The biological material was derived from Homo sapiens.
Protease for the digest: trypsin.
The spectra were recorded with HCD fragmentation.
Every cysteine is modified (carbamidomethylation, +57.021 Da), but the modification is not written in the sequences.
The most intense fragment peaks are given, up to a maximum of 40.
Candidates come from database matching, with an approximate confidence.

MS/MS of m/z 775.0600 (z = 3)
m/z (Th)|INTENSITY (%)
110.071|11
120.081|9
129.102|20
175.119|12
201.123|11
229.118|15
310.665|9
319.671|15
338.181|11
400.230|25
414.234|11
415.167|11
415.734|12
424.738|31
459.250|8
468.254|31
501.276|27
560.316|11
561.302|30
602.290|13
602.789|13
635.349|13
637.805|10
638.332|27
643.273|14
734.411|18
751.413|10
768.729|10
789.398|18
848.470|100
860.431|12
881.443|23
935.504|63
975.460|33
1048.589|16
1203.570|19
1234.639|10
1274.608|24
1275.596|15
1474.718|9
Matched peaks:
110.071 immonium H
120.081 immonium F
175.119 y1
201.123 internal LS
229.118 internal VE
310.665 y5-H2O++
319.671 y5++
400.230 y3
414.234 b4
415.734 y7-H2O++
424.738 y7++
459.250 y8-H2O++
468.254 y8++
501.276 y4
560.316 y10++
561.302 b5
602.290 b11++
602.789 b11++ isotope
637.805 b12++
638.332 y5
643.273 internal PMADLD
751.413 y6
768.729 precursor-H2O+++
789.398 b7
848.470 y7
860.431 b8
881.443 y16++
935.504 y8
975.460 b9
1048.589 y9
1203.570 b11
1234.639 y11
1274.608 b12
1474.718 b14
Matches:
1. KGVEFPMADLDALSPIHTPQR at M+1 - 0.90
PTMs: none; Molecular formula: C103H164N28O31S; Monoisotopic mass: 2321.1838 Da; Backbone bonds with an ion: 15 of 20; Measured neutral mass: 2322.158 Da (M+1 peak)